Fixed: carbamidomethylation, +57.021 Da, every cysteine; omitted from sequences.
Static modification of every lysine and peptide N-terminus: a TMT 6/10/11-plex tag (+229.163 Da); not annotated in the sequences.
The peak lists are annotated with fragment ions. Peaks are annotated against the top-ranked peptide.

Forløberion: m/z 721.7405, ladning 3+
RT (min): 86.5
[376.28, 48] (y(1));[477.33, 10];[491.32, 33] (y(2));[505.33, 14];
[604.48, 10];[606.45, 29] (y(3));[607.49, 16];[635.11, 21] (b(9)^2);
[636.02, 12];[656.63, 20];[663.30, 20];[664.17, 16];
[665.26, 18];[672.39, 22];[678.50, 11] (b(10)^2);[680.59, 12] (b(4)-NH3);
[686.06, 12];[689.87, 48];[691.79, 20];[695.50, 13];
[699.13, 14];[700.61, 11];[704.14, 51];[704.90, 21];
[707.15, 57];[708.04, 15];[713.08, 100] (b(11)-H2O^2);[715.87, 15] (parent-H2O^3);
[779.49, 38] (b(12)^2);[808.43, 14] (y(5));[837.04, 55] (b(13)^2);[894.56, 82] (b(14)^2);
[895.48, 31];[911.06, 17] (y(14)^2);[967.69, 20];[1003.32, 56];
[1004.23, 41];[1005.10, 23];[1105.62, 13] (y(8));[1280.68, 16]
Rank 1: LVVRPYTPISSDDDK (secure, 99%)
Modified residues: only the fixed ones; Elemental formula: C91[13C]8H161N21[15N]2O30; Precursor error: +0.4 ppm; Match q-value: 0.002; Protein: NADH-cytochrome b5 reductase 3 (CYB5R3, P00387); Neutral mass: 2162.200 Da

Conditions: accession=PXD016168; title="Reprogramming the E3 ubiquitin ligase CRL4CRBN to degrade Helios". Taxon: Homo sapiens. Recorded for this sample: run type: fraction series; strain: Jurkat; material: cells; health: T-cell acute lymphoblastic leukemia cell line; time: 4 hours; tmt channels: vehicle (DMSO) x3, ALV1 1 µM, ALV2 1 µM; fraction: 11. The protease used was trypsin. Acquisition details: instrument Orbitrap Fusion Lumos, fragmentation CID. Fragment m/z values are accurate only to about 0.5.